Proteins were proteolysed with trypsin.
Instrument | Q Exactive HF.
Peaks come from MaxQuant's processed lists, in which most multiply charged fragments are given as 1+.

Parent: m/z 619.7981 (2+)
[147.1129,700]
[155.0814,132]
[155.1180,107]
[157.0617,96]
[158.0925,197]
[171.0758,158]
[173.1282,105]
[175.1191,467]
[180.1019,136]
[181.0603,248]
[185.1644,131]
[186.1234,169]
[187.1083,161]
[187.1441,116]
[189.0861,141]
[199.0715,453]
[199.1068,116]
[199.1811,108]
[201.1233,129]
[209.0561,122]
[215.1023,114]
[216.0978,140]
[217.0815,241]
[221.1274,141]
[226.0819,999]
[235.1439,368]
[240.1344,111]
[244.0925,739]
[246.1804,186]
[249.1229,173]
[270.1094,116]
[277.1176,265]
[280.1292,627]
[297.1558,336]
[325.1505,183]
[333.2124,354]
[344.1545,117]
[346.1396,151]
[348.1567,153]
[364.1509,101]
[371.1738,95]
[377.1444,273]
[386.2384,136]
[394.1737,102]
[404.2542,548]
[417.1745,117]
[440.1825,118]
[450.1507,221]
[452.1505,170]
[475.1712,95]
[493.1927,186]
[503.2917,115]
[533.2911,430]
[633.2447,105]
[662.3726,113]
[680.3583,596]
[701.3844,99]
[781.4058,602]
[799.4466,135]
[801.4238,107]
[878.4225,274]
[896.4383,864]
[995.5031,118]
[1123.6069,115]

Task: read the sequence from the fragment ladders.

A precursor at m/z 619.7981 with charge 2+ means a neutral mass of 1237.582 Da.

y fragments, read from the C-terminus, starting with one water and one proton (19.018):
y1 147.1129: +128.0951 = K
y2 246.1804: +99.0675 = V
y3 333.2124: +87.0320 = S
y4 404.2542: +71.0418 = A
y5 533.2911: +129.0369 = E
y6 680.3583: +147.0672 = F
y7 781.4058: +101.0475 = T
y8 896.4383: +115.0325 = D
y9 995.5031: +99.0648 = V
Beyond the last y ion, up to the whole peptide (MH+): 243.09 = a gap (could be D + Q, or E + N, or G + W, in either order)

From these steps alone: {243.09}VDTFEASVK.

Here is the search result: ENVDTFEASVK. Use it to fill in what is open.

243.09 Da is EN, whose residues add up to 243.086.
Its calculated mass is 1237.583 Da, and the precursor gives 1237.582.

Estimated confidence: secure, 99%
Interpreted peaks: 147.1129 (y1) | 246.1804 (y2) | 333.2124 (y3) | 404.2542 (y4) | 533.2911 (y5) | 680.3583 (y6) | 781.4058 (y7) | 896.4383 (y8) | 995.5031 (y9) | 244.0925 (b2) | 386.2384 (y4-H2O) | 878.4225 (y8-H2O) | 226.0819 (b2-H2O) | 325.1505 (b3-H2O) | 440.1825 (b4-H2O) | 216.0978 (a2) | 187.1083 (internal-SV) | 189.0861 (internal-DT-CO) | 199.0715 (internal-DT-H2O) | 215.1023 (internal-VD) | 217.0815 (internal-DT) | 221.1274 (internal-TF-CO) | 249.1229 (internal-TF) | 277.1176 (internal-FE) | 346.1396 (internal-DTF-H2O) | 348.1567 (internal-FEA) | 364.1509 (internal-DTF) | 493.1927 (internal-DTFE)